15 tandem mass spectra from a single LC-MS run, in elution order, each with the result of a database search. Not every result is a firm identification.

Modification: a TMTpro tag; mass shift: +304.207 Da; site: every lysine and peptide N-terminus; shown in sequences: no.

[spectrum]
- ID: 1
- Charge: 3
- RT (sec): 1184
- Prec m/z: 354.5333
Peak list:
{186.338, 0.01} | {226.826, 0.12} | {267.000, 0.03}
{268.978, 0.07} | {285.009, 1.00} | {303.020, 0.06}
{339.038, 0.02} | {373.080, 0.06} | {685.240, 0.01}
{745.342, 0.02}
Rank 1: none found

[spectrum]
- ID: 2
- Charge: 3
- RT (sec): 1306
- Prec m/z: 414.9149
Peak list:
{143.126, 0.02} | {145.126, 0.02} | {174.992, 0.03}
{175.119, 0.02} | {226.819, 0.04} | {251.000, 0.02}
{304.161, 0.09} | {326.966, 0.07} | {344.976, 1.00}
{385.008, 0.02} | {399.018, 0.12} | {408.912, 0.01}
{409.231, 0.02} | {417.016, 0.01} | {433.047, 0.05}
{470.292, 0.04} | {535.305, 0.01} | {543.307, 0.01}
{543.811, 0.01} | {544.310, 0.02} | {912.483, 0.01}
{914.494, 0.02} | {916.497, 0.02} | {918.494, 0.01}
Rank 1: no confident match

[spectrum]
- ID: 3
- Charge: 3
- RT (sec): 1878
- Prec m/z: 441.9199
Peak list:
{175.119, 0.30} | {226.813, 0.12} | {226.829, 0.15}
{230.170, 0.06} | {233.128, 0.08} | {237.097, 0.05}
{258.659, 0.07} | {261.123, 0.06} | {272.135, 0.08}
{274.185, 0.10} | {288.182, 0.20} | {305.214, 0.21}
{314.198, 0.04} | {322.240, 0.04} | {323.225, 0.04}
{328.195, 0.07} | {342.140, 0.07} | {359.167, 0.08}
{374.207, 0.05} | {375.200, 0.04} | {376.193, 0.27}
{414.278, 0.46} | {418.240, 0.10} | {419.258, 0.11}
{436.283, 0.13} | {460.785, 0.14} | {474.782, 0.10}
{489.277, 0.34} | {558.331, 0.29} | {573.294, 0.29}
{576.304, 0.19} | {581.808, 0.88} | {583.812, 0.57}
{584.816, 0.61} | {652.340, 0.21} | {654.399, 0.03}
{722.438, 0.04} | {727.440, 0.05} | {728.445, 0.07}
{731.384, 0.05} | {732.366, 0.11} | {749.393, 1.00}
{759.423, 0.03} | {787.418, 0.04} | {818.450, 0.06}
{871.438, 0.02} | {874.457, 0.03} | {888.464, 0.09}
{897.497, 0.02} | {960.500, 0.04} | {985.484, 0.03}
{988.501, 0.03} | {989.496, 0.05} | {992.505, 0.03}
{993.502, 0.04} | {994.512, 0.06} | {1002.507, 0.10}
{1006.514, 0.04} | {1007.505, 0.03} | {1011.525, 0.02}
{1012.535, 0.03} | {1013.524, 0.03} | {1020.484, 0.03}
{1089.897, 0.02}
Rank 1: NRPYLSNR
How sure: 95%
Other candidates: none close
Elemental formula: C51[13C]7H95N17[15N]2O16
Monoisotopic mass: 1322.7380 Da
Ions assigned: y1 at 175.119, y3 at 376.193, y4 at 489.277, y5 at 652.340, y6 at 749.393, y6^2 at 375.200, b1 at 419.258, b2^2 at 288.182, b4^2 at 418.240, b5^2 at 474.782, y2-NH3 at 272.135, y3-NH3 at 359.167, y6-H2O at 731.384, y6-NH3 at 732.366, y7-NH3 at 888.464, b2-NH3 at 558.331, b3-H2O at 654.399, b3-NH3^2 at 328.195, b4-NH3 at 818.450, int(PYL) at 374.207, cleaved tag at 305.214

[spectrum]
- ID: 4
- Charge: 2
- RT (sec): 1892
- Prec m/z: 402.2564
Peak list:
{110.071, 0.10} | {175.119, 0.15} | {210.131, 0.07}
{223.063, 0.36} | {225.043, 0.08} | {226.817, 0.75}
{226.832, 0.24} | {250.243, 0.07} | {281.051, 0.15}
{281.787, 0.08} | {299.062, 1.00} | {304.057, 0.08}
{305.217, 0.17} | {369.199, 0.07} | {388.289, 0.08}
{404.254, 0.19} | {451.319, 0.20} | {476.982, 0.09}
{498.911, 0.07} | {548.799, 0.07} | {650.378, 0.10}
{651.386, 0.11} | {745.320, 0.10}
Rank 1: unassigned

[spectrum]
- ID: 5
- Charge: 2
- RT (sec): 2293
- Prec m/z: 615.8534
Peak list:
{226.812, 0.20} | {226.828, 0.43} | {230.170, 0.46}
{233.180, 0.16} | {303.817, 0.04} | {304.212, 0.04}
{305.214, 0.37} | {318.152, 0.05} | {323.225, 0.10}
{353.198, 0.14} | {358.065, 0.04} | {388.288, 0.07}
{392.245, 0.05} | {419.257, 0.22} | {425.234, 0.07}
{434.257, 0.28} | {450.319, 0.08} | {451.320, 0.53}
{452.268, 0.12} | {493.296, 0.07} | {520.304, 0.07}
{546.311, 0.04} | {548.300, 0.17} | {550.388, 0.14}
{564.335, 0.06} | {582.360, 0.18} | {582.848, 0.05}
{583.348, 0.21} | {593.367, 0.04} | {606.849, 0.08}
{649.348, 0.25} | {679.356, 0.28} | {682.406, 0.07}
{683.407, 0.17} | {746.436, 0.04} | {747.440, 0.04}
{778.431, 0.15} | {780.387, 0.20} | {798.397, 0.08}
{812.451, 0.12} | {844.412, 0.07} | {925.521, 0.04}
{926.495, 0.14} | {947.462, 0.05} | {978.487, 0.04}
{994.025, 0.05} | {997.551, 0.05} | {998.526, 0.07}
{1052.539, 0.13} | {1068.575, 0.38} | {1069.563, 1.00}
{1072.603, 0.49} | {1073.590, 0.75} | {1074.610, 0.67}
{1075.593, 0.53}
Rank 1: unassigned

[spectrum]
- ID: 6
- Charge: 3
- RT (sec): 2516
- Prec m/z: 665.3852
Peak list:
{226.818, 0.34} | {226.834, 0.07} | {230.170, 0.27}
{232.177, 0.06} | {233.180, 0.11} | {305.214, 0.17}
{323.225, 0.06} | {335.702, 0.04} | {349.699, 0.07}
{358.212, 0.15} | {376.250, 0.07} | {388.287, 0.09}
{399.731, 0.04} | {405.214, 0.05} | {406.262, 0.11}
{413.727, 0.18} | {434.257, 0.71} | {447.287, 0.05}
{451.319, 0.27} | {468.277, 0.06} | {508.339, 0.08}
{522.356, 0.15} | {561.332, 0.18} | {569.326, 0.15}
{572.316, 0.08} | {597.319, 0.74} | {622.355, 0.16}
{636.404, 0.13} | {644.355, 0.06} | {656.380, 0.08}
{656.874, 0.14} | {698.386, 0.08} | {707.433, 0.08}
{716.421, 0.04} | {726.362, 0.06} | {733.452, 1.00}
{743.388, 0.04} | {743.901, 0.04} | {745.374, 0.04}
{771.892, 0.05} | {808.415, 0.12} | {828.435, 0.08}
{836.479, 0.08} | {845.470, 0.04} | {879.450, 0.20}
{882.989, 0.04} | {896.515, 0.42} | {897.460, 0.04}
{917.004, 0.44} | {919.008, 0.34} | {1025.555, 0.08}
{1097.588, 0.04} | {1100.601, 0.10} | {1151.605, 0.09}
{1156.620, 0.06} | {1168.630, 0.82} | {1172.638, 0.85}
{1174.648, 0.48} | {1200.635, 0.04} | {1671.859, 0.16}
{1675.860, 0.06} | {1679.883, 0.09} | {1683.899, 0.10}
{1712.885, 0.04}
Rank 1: YEEKEAQGK
How sure: 98%
Other candidates: none close
Elemental formula: C70[13C]21H147N15[15N]6O27
Monoisotopic mass: 1993.1302 Da
Ions assigned: y1 at 451.319, y2 at 508.339, y3 at 636.404, y4 at 707.433, y5 at 836.479, b1 at 468.277, b2 at 597.319, b3 at 726.362, b5^2 at 644.355, b7^2 at 743.901, a2 at 569.326, cleaved tag at 305.214

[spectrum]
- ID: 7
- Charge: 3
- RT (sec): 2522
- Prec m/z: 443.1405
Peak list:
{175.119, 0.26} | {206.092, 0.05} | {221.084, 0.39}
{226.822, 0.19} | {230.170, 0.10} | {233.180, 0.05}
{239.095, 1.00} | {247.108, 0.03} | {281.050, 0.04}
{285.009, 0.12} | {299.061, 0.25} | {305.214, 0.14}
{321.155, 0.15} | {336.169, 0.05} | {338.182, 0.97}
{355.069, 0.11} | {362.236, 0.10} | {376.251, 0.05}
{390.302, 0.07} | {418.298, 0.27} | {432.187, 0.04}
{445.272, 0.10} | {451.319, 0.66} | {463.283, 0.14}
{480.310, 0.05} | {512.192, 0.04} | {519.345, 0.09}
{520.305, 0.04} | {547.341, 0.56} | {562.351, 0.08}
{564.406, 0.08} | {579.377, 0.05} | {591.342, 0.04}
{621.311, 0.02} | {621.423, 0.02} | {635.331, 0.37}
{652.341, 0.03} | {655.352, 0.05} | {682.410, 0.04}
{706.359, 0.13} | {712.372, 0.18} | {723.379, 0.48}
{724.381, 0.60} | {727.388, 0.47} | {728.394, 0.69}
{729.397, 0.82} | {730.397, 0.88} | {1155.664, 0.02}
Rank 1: no confident match

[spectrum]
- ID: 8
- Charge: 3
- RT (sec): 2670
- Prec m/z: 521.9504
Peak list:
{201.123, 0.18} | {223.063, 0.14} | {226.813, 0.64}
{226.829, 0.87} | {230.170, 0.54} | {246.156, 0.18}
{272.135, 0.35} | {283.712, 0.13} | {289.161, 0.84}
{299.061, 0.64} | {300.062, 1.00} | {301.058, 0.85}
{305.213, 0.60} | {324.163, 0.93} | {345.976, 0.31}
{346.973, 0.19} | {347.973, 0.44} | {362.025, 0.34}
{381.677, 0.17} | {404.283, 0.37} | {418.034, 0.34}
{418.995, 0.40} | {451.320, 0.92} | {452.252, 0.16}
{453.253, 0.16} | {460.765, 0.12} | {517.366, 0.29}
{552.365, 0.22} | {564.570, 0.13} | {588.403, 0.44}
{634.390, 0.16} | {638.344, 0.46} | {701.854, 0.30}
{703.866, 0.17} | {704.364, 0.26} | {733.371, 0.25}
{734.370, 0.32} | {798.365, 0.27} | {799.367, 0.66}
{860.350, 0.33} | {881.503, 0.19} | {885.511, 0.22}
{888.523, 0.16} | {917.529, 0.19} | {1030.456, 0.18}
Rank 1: VLAVDDSRDNR
How sure: 85%
Other candidates: none close
Elemental formula: C58[13C]7H111N19[15N]2O23
Monoisotopic mass: 1562.8337 Da
Ions assigned: y2 at 289.161, y5^2 at 324.163, y6^2 at 381.677, b1 at 404.283, b2 at 517.366, b3 at 588.403, b6 at 917.529, b9^2 at 638.344, y2-NH3 at 272.135, y7-NH3 at 860.350, y9-NH3 at 1030.456, cleaved tag at 305.213

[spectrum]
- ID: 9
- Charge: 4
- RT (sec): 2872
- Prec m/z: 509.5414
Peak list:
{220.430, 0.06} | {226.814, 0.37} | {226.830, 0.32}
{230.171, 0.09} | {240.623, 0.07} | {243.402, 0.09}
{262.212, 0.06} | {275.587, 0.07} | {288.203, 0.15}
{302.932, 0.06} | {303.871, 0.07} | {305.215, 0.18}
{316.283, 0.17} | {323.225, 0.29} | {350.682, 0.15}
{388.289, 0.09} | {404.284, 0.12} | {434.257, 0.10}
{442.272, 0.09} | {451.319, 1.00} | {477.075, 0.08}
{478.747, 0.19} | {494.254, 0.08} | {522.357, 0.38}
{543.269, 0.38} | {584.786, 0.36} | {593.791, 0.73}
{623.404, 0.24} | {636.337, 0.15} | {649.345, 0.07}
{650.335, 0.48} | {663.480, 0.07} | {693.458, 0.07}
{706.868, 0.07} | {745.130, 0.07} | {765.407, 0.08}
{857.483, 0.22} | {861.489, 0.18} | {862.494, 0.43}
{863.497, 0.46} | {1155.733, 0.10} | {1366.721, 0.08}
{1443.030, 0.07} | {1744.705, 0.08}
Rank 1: RDHNEETLLTAK
How sure: 98%
Other candidates: none close
Elemental formula: C75[13C]14H149N21[15N]4O28
Monoisotopic mass: 2034.1355 Da
Ions assigned: y1 at 451.319, y2 at 522.357, y3 at 623.404, b5^2 at 478.747, b6^2 at 543.269, b7^2 at 593.791, b8^2 at 650.335, b7-H2O^2 at 584.786, cleaved tag at 305.215

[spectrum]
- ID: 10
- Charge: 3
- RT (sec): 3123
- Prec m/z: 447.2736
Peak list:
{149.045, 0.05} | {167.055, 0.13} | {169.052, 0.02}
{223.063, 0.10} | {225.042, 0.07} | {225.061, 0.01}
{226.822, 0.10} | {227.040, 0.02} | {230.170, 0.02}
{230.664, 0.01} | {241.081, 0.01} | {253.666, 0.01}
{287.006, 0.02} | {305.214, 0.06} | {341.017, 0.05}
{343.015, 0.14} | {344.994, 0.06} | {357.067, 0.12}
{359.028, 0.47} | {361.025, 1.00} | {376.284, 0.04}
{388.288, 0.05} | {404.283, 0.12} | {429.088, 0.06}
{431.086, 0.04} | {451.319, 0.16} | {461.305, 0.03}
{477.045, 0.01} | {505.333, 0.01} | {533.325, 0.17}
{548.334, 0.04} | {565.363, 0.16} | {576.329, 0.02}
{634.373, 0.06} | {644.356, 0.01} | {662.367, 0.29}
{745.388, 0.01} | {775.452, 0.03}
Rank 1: unassigned

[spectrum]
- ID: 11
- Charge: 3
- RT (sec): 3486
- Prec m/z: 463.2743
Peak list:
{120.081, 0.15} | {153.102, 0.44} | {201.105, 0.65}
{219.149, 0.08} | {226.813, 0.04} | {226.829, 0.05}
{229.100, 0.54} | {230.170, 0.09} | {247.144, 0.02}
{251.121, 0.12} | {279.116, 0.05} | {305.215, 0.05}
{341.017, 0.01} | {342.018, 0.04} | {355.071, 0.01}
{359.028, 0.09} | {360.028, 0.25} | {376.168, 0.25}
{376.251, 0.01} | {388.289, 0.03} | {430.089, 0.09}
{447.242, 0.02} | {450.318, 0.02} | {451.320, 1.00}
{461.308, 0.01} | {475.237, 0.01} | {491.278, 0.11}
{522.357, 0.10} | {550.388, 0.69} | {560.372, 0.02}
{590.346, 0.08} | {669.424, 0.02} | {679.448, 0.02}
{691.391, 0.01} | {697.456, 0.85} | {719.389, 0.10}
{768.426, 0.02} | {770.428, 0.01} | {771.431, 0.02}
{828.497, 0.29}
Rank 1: ADVEFAK
How sure: 90%
Other candidates: none close
Elemental formula: C51[13C]14H104N10[15N]4O18
Monoisotopic mass: 1386.8004 Da
Ions assigned: y1 at 451.320, y2 at 522.357, y3 at 669.424, b1 at 376.251, b2 at 491.278, b3 at 590.346, b4 at 719.389, a4 at 691.391, F immonium at 120.081, cleaved tag at 305.215

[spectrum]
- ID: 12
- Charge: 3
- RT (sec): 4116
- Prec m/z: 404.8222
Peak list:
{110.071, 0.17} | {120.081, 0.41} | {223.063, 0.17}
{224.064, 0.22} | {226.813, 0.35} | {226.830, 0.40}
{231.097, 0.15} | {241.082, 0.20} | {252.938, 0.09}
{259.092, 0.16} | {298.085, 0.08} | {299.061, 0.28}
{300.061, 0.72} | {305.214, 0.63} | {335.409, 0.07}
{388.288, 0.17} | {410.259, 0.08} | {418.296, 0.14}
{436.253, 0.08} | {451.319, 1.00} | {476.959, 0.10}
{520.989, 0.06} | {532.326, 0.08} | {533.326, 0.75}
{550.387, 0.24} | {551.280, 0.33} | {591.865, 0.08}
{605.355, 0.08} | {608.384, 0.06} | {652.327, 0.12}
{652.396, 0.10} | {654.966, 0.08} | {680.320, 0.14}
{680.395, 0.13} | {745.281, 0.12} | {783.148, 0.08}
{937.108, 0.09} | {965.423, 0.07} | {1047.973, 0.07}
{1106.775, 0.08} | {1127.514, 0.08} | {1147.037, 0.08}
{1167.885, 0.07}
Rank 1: unknown

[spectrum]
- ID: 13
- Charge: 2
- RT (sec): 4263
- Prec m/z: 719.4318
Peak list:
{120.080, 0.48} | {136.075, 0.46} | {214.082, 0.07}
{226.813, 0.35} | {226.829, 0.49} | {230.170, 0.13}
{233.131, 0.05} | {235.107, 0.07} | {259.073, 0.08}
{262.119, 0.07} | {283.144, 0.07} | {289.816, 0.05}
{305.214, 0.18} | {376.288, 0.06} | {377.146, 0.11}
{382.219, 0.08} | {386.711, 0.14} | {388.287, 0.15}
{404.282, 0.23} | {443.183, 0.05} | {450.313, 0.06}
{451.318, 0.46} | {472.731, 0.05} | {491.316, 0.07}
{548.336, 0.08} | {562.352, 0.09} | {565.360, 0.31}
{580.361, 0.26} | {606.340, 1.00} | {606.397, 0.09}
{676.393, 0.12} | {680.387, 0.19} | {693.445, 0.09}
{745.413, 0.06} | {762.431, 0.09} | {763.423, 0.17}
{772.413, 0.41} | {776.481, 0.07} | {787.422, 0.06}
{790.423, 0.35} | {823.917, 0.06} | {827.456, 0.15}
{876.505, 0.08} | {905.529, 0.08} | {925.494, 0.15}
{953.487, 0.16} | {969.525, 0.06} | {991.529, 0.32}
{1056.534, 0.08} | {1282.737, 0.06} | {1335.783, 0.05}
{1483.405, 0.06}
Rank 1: unassigned
Part of the spectrum fits: VSDPSYFNDFDNK, 3+, precursor 719.36. Ions: y1 at 451.318, b2 at 491.316, y2 at 565.360, b3 at 606.340, y3 at 680.387, b5 at 790.423, y4 at 827.456, b6 at 953.487, y6 at 1056.534

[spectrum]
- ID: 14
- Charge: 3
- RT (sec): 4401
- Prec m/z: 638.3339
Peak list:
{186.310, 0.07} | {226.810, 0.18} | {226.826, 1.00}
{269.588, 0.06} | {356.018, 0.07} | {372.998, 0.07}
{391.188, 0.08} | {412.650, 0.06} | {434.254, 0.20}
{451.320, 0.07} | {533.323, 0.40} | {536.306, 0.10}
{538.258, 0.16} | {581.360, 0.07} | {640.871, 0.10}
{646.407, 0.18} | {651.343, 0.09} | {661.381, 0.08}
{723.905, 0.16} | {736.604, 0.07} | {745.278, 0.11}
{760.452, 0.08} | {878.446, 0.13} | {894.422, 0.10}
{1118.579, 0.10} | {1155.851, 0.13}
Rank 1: EVINSTANELFSER
How sure: 95%
Other candidates: none close
Elemental formula: C76[13C]7H134N20[15N]2O29
Monoisotopic mass: 1911.9863 Da
Ions assigned: y3 at 391.188, y4 at 538.258, y5 at 651.343, y7 at 894.422, b1 at 434.254, b2 at 533.323, b3 at 646.407, b4 at 760.452

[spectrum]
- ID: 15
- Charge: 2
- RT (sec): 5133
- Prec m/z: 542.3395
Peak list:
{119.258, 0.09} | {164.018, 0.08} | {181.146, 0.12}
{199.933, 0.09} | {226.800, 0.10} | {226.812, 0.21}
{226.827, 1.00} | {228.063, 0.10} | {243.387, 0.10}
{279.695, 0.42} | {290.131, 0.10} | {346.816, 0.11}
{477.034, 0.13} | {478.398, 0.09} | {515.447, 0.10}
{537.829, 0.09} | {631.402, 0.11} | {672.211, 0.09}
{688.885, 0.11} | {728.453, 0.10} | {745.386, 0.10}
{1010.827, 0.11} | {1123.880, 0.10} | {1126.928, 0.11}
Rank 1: no peptide assigned

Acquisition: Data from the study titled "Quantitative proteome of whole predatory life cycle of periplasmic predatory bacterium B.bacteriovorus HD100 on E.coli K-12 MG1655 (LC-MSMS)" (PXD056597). The analysed material came from Bdellovibrio bacteriovorus HD100. The study measures the proteome of the predatory bacterium Bdellovibrio bacteriovorus HD100 across its whole predatory life cycle on Escherichia coli K-12 MG1655 prey, sampling from 15 min to 7 h after mixing, plus attack-phase predator and prey-only controls. Each biological replicate (five in total) was TMTpro 18-plex labelled with a pooled reference, then fractionated at high pH before LC-MS/MS. The sample: strain: HD100 and K-12 MG1655; material: cell pellet; genotype: wild type; medium: Ca/HEPES buffer. Digestion was done with trypsin. Measurements were performed with Orbitrap Fusion Lumos as the instrument.